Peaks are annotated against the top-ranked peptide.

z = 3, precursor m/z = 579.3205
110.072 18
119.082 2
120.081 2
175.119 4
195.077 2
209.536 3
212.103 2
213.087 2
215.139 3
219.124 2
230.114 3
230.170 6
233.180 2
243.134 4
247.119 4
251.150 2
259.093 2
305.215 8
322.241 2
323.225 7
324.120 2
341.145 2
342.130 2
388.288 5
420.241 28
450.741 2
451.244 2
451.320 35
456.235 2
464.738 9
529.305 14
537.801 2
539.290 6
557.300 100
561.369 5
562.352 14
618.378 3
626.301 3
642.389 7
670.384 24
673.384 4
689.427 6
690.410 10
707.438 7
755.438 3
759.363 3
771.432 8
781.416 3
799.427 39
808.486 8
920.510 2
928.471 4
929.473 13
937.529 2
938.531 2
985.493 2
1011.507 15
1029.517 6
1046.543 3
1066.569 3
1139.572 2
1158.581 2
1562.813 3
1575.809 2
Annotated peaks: imm. H = 110.072; internal TQ-H2O = 212.103; internal LE-CO = 215.139; internal TQ = 230.114; internal LE = 243.134; internal HL = 251.150; internal EE = 259.093; cleaved tag = 305.215; b(1) = 420.241; y(1) = 451.320; b(5)++ = 464.738; a(2) = 529.305; b(2)-H2O = 539.290; b(2) = 557.300; y(2)-H2O = 561.369; y(2)-NH3 = 562.352; a(3) = 642.389; b(3) = 670.384; y(3)-H2O = 689.427; y(3)-NH3 = 690.410; y(3) = 707.438; a(4) = 771.432; b(4)-H2O = 781.416; b(4) = 799.427; y(4) = 808.486; b(5) = 928.471; y(5) = 937.529; b(6)-H2O = 1011.507; b(6) = 1029.517; y(6) = 1066.569; b(7)-H2O = 1139.572
Likeliest peptide: (+304.21)-N(+0.98)HLEETQQK(+304.21) 0.99
Modified residues: a TMTpro tag on the N-terminus, deamidation on N1 and a TMTpro tag on K9
Precursor mass error: -0.1 ppm
Explained intensity: 79%
Bonds covered: 7 of 8
Order taken from the database: none

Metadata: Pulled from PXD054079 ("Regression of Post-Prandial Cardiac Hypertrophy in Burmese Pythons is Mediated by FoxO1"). The sample under study is from Python bivittatus. Sample details: material: heart ventricle tissue; mixed: pooled feeding timepoints (TMT multiplex). Digestion of the proteins employed trypsin. These spectra were measured on Q Exactive HF-X. Multiply charged fragments may be listed at their singly charged m/z, since the data were charge-deconvoluted.